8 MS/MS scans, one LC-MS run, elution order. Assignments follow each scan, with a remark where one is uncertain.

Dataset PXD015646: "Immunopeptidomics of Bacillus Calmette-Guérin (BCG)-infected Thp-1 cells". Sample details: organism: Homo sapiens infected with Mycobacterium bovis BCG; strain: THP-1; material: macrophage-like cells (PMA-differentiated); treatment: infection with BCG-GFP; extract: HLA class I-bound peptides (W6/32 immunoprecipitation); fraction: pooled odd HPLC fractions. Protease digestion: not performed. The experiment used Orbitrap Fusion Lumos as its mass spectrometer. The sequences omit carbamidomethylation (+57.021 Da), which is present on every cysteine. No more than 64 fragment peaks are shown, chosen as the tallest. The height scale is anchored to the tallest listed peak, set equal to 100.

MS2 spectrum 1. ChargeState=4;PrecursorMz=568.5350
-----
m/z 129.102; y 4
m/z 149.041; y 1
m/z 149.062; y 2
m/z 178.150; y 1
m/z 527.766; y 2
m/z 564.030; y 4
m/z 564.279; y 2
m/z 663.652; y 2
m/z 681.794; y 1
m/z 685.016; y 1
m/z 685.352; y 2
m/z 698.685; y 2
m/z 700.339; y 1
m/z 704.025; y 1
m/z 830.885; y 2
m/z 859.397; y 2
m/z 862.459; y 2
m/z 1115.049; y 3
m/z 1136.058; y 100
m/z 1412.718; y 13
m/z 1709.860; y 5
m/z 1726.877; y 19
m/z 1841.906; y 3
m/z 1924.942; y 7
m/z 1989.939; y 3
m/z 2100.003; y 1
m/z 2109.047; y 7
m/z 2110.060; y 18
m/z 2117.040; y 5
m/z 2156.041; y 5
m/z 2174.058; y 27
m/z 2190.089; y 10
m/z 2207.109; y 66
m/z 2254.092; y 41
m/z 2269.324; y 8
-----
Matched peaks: y6 (862.46), y10 (1412.72), y13 +KGE (1726.88), y14 +D (1841.91), y15+++ +M(ox) (663.65), y16 +K (2117.04), y17 +G (2174.06), b8 (859.40), y13-NH3 (1709.86), y15-CH4SO (1924.94), y16-NH3 (2100.00), y17-CH4SO (2110.06), y17-H2O (2156.04), precursor-H2O++++ (564.03), precursor-NH3++++ (564.28), precursor++ (1136.06)
Interpretation: PGKM(ox)DKGEHRQERRDRPY
Assignment confidence: strong
Mods: oxidation on M4
Monoisotopic mass: 2270.1087 Da
Precursor error: +1.0 ppm
Share of listed intensity explained: 58%

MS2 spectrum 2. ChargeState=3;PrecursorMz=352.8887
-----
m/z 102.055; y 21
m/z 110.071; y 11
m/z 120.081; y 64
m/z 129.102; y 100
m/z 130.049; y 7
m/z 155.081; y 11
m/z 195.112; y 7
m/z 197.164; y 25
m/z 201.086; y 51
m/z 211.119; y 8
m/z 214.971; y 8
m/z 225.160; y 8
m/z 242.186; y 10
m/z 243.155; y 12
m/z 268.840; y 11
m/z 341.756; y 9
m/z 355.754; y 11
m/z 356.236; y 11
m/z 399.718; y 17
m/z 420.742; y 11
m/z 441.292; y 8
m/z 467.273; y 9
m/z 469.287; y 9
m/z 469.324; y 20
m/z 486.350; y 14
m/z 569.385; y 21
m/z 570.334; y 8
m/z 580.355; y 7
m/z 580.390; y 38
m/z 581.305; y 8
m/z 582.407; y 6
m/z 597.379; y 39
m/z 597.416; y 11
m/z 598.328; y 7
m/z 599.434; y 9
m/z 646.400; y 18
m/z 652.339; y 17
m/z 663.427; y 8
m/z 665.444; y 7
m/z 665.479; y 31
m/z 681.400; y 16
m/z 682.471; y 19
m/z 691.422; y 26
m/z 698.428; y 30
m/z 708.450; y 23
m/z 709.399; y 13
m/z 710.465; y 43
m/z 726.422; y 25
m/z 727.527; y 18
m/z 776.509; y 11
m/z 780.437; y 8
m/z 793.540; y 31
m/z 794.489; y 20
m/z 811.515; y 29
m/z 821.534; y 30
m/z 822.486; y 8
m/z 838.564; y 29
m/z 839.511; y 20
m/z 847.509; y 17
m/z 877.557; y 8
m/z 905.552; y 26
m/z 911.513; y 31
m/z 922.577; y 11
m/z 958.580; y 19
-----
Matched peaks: -
Interpretation: no reliable match

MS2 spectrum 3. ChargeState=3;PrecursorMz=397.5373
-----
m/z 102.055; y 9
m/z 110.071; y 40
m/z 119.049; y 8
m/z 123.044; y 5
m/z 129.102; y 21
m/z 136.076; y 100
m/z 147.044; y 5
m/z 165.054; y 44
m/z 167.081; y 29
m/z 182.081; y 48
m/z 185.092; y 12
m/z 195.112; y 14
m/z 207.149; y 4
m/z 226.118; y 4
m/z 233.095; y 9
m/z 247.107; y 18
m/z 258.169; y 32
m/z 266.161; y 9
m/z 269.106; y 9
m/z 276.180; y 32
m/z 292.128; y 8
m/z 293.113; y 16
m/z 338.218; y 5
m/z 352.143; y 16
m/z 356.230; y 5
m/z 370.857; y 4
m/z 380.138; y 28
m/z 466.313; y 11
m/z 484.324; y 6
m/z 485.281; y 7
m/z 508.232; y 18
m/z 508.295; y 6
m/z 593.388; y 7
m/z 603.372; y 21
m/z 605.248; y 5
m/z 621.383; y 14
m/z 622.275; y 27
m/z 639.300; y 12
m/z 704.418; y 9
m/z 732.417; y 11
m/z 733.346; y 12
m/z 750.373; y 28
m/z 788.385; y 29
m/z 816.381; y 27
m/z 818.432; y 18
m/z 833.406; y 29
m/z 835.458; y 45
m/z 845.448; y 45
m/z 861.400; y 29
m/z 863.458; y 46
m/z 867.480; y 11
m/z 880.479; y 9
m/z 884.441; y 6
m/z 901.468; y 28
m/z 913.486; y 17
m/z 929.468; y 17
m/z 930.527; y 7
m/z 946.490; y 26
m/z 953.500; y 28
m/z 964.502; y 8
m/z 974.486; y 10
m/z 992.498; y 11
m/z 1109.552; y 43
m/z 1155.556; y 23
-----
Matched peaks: y1 +Y (182.08), y7 (930.53), y2-H2O (292.13), y2-NH3 (293.11), y7-NH3 (913.49), b3-H2O (380.14), b4-H2O (508.23), b5-H2O (622.28), b6-H2O (750.37), b7-H2O (863.46), b8-NH3 (992.50), a1 (102.06), a2 (233.10), int NKL (356.23), int KNKL (484.32), imm H (110.07), imm Y (136.08)
Interpretation: EMHKNKLQY
Assignment confidence: strong
Mods: none
Monoisotopic mass: 1189.5914 Da
Precursor error: -1.1 ppm
Share of listed intensity explained: 34%

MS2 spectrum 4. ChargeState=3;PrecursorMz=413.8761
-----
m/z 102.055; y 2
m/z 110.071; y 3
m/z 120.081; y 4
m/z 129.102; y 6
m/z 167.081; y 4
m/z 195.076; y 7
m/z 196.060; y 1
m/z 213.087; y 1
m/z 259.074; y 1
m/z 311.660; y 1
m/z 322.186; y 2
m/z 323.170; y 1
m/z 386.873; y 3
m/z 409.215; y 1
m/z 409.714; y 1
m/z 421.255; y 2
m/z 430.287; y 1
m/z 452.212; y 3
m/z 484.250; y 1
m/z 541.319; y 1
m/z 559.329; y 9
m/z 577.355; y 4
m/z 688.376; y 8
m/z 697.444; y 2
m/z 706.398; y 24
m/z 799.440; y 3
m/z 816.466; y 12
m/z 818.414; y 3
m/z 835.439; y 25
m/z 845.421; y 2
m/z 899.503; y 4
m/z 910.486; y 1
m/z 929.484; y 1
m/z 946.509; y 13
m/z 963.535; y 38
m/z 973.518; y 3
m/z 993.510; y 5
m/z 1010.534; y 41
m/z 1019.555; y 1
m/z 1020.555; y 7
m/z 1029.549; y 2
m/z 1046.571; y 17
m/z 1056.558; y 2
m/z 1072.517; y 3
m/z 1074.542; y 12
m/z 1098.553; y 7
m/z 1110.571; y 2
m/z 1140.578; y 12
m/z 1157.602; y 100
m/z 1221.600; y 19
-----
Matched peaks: y2 +RF (322.19), y3 +V (421.26), y4 +R (577.36), y5 +E (706.40), y6 +E (835.44), y7 +K (963.54), y8 +M(ox) (1110.57), b8 (1074.54), y6-NH3 (818.41), y6-H2O++ (409.22), y6-NH3++ (409.71), y7-NH3 (946.51), y8-CH4SO (1046.57), b2-CH4SO (213.09), b2-H2O (259.07), b8-CH4SO (1010.53), a1 (102.06), int ERVR (541.32), imm F (120.08)
Interpretation: EM(ox)KEERVRF
Assignment confidence: very strong
Mods: oxidation on M2
Monoisotopic mass: 1238.6078 Da
Precursor error: -1.0 ppm
Share of listed intensity explained: 46%

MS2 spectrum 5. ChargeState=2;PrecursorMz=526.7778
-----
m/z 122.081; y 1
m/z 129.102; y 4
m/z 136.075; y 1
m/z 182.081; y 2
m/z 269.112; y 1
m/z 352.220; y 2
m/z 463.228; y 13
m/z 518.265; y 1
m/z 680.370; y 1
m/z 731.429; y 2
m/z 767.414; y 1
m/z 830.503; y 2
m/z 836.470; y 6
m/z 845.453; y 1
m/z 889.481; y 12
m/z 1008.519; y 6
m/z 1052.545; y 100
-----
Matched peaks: y1 +Y (182.08), y2 +S (269.11), y6 (680.37), y7 +R (836.47), b7-NH3 (767.41), precursor-NH3++ (518.27), precursor (1052.55), imm Y (136.08)
Interpretation: TDRALRASY
Assignment confidence: strong
Mods: none
Monoisotopic mass: 1051.5411 Da
Precursor error: -0.0 ppm
Share of listed intensity explained: 73%

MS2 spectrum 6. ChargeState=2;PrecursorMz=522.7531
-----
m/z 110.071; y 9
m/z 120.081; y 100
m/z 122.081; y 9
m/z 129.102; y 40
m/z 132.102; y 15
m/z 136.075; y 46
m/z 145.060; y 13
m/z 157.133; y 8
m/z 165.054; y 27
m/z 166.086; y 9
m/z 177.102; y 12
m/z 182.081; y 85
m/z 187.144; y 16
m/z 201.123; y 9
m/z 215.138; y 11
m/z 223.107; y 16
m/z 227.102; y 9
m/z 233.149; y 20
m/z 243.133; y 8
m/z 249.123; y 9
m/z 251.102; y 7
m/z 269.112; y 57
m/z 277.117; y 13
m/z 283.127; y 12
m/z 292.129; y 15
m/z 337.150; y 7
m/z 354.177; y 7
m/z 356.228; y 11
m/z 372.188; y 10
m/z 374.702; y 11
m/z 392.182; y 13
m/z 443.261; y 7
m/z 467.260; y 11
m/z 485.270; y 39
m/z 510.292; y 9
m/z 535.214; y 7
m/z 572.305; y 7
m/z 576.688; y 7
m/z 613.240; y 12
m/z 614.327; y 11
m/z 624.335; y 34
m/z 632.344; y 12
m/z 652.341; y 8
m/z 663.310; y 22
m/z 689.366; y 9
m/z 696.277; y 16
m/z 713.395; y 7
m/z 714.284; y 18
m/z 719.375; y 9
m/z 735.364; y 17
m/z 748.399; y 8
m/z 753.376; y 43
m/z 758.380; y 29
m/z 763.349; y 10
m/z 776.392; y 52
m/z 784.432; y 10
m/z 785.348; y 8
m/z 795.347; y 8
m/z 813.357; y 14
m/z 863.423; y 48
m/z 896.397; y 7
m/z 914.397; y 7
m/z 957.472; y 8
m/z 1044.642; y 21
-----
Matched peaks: y1 +Y (182.08), y2 +S (269.11), y4 +KI (510.29), y5 +N (624.34), y6 +E (753.38), y8 +GF (957.47), b2 +SG (145.06), b3 +F (292.13), b5 +EN (535.21), b6 +K (663.31), b7 +I (776.39), b8 +S (863.42), y2-H2O (251.10), y6-H2O (735.36), b7-H2O (758.38), a7 (748.40), int IS (201.12), int FE-CO (249.12), int FE (277.12), int ENK-H2O (354.18), int NKI (356.23), int ENK (372.19), int NKIS (443.26), int ENKI (485.27), imm F (120.08), imm Y (136.08)
Interpretation: SGFENKISY
Assignment confidence: very strong
Mods: none
Monoisotopic mass: 1043.4924 Da
Precursor error: -0.7 ppm
Share of listed intensity explained: 60%

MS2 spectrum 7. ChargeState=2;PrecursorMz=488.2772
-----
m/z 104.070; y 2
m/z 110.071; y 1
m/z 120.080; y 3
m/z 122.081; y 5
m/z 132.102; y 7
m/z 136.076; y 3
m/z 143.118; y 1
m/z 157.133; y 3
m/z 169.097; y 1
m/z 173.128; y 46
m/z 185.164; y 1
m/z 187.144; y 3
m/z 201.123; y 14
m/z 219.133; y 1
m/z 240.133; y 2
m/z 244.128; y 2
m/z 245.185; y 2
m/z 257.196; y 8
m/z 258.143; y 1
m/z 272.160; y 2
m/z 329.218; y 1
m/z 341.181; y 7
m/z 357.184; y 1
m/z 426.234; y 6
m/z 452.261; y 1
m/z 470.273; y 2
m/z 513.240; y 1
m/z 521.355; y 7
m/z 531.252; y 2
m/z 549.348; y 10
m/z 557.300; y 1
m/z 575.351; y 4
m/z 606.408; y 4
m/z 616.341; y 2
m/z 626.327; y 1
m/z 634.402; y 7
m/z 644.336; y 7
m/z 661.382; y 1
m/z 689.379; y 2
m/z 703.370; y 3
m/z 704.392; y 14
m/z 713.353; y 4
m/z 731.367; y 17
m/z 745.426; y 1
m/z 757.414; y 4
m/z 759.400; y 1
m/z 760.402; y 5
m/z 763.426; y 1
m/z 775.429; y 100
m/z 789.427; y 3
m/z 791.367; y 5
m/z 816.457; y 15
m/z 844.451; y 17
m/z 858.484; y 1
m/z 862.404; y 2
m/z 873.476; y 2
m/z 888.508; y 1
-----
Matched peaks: y1 +L (132.10), y2 +L (245.19), y5 +RSS (575.35), y6 +E (704.39), y7 +A (775.43), y8 +L (888.51), b2 +SL (201.12), b3 +A (272.16), b5 +ER (557.30), b6 +S (644.34), b7 +S (731.37), b8 +L (844.45), y7-H2O (757.41), b6-H2O (626.33), b7-H2O (713.35), b7-H2O++ (357.18), a2 (173.13), a6 (616.34), a7 (703.37), a8 (816.46), int LAER (470.27)
Interpretation: SLAERSSLL
Assignment confidence: very strong
Mods: none
Monoisotopic mass: 974.5397 Da
Precursor error: +0.2 ppm
Share of listed intensity explained: 71%

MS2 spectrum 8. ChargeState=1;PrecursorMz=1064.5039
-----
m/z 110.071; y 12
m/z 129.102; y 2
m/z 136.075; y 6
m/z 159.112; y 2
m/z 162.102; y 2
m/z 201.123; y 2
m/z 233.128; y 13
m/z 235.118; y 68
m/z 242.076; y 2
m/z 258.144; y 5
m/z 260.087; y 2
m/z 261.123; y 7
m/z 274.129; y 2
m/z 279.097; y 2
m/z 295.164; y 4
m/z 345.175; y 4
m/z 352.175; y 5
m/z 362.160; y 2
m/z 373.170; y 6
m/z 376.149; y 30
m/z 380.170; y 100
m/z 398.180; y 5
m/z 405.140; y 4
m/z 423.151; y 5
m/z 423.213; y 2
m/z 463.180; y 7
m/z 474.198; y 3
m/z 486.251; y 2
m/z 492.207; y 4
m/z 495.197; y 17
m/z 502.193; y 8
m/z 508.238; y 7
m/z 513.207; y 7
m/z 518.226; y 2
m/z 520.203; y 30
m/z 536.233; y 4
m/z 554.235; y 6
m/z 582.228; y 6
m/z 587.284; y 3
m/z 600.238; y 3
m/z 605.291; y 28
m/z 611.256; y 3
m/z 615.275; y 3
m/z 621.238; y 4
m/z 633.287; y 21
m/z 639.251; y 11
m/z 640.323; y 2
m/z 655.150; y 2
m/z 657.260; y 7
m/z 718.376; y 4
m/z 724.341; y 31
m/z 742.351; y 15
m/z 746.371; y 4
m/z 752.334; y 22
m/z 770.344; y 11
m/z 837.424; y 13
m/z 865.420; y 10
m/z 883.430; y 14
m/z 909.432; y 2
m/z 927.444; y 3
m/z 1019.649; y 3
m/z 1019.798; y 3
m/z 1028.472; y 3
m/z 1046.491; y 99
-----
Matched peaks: y2 +IY (295.16), y8 (927.44), b2 +HP (235.12), b3 +Y (398.18), b4 +D (513.21), b5 +S (600.24), b6 +G (657.26), b7 +I (770.34), b8 +I (883.43), y8-H2O (909.43), b4-H2O (495.20), b5-H2O (582.23), b6-H2O (639.25), b7-H2O (752.33), b8-H2O (865.42), a7 (742.35), precursor-H2O (1046.49), int PY-CO (233.13), int DSG-H2O (242.08), int SGI (258.14), int DSG (260.09), int PY (261.12), int YD (279.10), int DSGI (373.17), int PYD (376.15), int YDSG (423.15), int PYDS (463.18), int PYDSG (520.20), int PYDSGI (633.29), imm H (110.07), imm Y (136.08)
Interpretation: HPYDSGIIY
Assignment confidence: very strong
Mods: none
Monoisotopic mass: 1063.4975 Da
Precursor error: -0.8 ppm
Share of listed intensity explained: 63%